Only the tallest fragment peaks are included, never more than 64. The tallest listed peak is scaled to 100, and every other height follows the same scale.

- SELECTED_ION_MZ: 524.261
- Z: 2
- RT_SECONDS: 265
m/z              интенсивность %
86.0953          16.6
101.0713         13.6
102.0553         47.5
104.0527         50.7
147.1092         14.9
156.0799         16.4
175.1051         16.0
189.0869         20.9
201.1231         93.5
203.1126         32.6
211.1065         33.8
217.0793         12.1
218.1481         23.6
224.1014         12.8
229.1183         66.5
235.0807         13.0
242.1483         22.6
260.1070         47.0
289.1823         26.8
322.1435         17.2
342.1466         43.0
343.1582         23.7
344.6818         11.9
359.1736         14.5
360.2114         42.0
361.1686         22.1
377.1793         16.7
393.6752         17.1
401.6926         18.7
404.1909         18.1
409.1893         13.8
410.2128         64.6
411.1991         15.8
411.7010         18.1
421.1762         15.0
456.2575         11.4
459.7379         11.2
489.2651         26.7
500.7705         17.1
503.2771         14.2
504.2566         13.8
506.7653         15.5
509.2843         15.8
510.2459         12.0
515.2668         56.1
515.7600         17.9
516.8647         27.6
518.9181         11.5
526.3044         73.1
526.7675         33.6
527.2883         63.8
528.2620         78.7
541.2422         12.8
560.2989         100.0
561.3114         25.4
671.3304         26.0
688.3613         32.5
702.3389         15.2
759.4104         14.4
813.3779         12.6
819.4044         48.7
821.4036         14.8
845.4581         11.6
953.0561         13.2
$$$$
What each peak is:
218.1481: y_2
289.1823: y_3
489.2651: y_5
560.2989: y_6
688.3613: y_7
344.6818: y_7^2+
819.4044: y_8
410.2128: y_8^2+
459.7379: y_9^2+
229.1183: b_2
671.3304: y_7-NH3
401.6926: y_8-NH3^2+
211.1065: b_2-H2O
342.1466: b_3-H2O
541.2422: b_5-H2O
102.0553: a_1
201.1231: a_2
260.1070: internal MQ
343.1582: internal AEAA
359.1736: internal VMQ
101.0713: imm. Q
104.0527: imm. M
Hits:
* EVMQAEAAAK, moderate
* DIMQAEAAAK, very weak
Measured neutral mass: 1046.507 Da

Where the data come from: The sample was obtained from Pseudomonas putida KT2440. The sample: strain: KT2440; material: cell pellet; time: 10 hours. Protein cleavage by trypsin. MS instrument: 6550 iFunnel Q-TOF LC/MS.